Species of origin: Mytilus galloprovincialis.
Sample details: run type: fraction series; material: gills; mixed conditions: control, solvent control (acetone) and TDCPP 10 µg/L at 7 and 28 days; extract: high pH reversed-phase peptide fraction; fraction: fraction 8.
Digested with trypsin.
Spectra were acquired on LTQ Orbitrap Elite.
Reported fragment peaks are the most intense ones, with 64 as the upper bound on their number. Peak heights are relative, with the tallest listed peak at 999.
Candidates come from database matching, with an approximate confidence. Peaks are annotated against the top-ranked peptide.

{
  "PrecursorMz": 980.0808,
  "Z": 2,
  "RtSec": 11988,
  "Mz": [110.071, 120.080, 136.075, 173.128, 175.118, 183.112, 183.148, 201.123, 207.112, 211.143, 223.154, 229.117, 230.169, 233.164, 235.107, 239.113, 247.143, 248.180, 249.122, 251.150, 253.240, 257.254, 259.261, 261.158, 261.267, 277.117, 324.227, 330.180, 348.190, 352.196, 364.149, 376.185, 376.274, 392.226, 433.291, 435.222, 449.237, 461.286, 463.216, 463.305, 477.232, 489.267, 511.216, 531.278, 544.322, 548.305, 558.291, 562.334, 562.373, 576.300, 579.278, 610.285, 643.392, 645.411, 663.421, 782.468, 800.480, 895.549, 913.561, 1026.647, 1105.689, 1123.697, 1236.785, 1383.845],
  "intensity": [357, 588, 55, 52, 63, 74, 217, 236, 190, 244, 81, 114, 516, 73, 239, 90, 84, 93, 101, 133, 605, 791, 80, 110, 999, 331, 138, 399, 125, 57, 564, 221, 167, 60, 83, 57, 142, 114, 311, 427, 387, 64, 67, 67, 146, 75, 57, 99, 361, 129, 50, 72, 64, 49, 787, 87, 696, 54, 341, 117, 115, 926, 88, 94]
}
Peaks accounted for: imm(H) at 110.07, imm(F) at 120.08, a2+ at 173.13, b2-H2O+ at 183.11, int LP-CO at 183.15, b2+ at 201.12, int SF-CO at 207.11, int LP at 211.14, int LH-CO at 223.15, int EV at 229.12, whole tag at 230.17, int FL-CO at 233.16, int SF at 235.11, int HT at 239.11, int VF at 247.14, int FE-CO at 249.12, int LH at 251.15, int FL at 261.16, int FE at 277.12, int LPI at 324.23, b3-H2O+ at 330.18, b3+ at 348.19, int LHT at 352.20, int SFE at 364.15, int FEV at 376.19, y1+ at 376.27, a4+ at 449.24, int PILH at 461.29, int SFEV at 463.22, y2+ at 463.31, b4+ at 477.23, int EVFL at 489.27, a5+ at 548.31, b5-H2O+ at 558.29, int PILHT at 562.33, y3+ at 562.37, b5+ at 576.30, y4-H2O+ at 645.41, y4+ at 663.42, y5-H2O+ at 782.47, y5+ at 800.48, y6-H2O+ at 895.55, y6+ at 913.56, y7+ at 1026.65, y8-H2O+ at 1105.69, y8+ at 1123.70, y9+ at 1236.79, y10+ at 1383.85
Call: ISFEVFLPILHTVSK[TMT6plex], almost certain, 99%
Monoisotopic mass: 1958.1444 Da
Matched intensity: 77%
Backbone bonds with an ion: 13 of 14
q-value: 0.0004
From protein: Sulfhydryl light chain (MGAL_10B060016, A0A8B6FY03)
Protein positions: 62-76
Protein's organism: Mytilus galloprovincialis
Observed mass: 1958.147 Da
Order not fixed by the main ion series: I1-S2